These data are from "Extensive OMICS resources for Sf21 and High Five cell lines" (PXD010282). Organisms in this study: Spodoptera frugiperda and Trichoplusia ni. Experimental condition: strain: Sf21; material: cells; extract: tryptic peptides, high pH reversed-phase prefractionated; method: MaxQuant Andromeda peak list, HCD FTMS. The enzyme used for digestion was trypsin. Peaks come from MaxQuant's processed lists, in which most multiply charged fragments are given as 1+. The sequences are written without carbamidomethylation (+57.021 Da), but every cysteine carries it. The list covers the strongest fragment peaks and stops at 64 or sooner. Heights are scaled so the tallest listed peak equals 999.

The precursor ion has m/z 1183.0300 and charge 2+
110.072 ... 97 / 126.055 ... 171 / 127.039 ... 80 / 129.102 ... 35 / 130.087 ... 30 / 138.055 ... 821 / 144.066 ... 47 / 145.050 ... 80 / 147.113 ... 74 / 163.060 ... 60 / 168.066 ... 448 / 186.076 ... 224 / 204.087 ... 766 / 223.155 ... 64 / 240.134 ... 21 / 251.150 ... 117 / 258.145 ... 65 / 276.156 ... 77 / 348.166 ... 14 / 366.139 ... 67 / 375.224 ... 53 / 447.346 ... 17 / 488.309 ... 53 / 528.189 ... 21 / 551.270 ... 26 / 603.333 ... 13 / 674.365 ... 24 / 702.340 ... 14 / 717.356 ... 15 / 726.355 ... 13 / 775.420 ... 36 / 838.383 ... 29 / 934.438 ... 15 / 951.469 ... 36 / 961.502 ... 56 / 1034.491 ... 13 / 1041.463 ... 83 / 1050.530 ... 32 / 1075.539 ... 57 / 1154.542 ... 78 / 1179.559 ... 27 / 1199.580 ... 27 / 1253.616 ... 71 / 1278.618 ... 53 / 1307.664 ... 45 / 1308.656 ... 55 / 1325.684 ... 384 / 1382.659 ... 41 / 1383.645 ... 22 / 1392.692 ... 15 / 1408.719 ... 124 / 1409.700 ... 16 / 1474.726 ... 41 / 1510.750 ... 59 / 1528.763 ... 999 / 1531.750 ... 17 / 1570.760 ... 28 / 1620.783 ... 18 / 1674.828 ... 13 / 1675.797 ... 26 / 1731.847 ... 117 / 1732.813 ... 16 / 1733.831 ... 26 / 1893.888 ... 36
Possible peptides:
  HLN[+1038.3751]WTADIVEK at M+1 (prob. 90%)
Modifications: an N-glycan of composition HexNAc2Hex3Fuc1 on N3
Formula: C100H158N18O47
Explained intensity: 78%
Protein: SFRICE_000167 (SFRICE_000167, A0A2H1V6Z2)
Position in protein: 586-596
Protein's organism: Spodoptera frugiperda
Measured neutral mass: 2364.045 Da (M+1 peak)
Ion assignments:
mz,ion
110.072,imm. H
129.102,y1-H2O
130.087,y1-NH3
138.055,oxonium HexNAc fragment
144.066,oxonium HexNAc fragment
147.113,y1
168.066,oxonium HexNAc-2H2O
186.076,oxonium HexNAc-H2O
204.087,oxonium HexNAc
223.155,a2
251.150,b2
258.145,y2-H2O
276.156,y2
348.166,b3-NH3
366.139,oxonium HexHexNAc
375.224,y3
488.309,y4
528.189,oxonium Hex2HexNAc
551.270,b4
603.333,y5
674.365,y6
775.420,y7
838.383,b7
934.438,b8-NH3
951.469,b8
961.502,y8
1050.530,b9
1075.539,y9
1325.684,Y0
1528.763,Y1
1674.828,Y1+Fuc
1731.847,Y2
1893.888,Y3